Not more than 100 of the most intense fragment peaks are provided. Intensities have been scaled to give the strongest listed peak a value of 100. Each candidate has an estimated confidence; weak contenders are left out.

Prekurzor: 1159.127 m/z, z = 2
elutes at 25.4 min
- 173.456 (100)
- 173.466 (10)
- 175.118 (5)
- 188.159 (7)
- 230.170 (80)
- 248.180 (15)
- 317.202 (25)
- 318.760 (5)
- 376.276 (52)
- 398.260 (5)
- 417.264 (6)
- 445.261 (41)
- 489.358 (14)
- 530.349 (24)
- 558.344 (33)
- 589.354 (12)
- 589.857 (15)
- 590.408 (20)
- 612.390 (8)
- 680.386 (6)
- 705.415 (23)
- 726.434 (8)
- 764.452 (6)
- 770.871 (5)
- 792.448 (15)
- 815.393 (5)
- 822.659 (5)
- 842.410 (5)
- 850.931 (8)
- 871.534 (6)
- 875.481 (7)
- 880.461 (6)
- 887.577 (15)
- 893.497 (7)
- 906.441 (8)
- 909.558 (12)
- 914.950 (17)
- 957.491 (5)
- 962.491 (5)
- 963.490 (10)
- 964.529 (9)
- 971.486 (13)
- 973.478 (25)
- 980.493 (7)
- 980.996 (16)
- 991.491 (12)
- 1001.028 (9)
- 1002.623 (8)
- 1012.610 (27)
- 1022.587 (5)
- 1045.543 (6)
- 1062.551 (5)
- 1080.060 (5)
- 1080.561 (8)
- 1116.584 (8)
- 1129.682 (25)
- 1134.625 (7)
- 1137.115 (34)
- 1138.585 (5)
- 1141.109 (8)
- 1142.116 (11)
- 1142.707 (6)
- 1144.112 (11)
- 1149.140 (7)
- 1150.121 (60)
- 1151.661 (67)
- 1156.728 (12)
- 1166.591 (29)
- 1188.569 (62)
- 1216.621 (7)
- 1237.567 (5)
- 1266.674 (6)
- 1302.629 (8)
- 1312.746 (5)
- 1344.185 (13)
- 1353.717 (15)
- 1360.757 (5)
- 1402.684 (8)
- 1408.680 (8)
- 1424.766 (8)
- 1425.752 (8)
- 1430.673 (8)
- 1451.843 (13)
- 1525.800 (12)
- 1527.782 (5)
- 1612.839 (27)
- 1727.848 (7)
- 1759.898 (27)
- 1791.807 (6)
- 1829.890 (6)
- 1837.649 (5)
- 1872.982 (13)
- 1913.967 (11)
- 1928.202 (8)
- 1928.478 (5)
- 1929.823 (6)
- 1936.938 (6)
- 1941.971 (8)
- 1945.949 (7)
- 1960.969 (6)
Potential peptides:
1. [+229.1629]-SQIFSTASDNQPTVTIK[+229.1629] + a sodium ion in place of a proton (+21.982 Da) (site open) - high, 90%
Protein: Endoplasmic reticulum chaperone BiP (HSPA5, P11021)
Protein positions: 448-464
Taxon: Homo sapiens
Measured neutral mass: 2316.239 Da
Fragment ions: 230.170: intact tag, 317.202: b1, 376.276: y1, 417.264: a2, 445.261: b2, 489.358: y2, 530.349: a3, 558.344: b3, 590.408: y3, 705.415: b4, 764.452: a5, 792.448: b5, 875.481: b6-H2O, 880.461: y14++, 887.577: y6, 893.497: b6, 964.529: b7, 1001.028: y16++, 1129.682: y8, 1150.121: parent-H2O++, 1188.569: b9, 1266.674: y9, 1302.629: b10, 1353.717: y10, 1402.684: a11, 1424.766: y11, 1430.673: b11, 1525.800: y12, 1612.839: y13, 1727.848: b14, 1759.898: y14, 1872.982: y15, 1913.967: a16, 1941.971: b16

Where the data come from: The biological material was derived from Homo sapiens. Experimental condition: material: sperm from semen; clinical group: normal. Enzymatic digestion was performed using trypsin. Instrument: Orbitrap Fusion (fragmentation by HCD).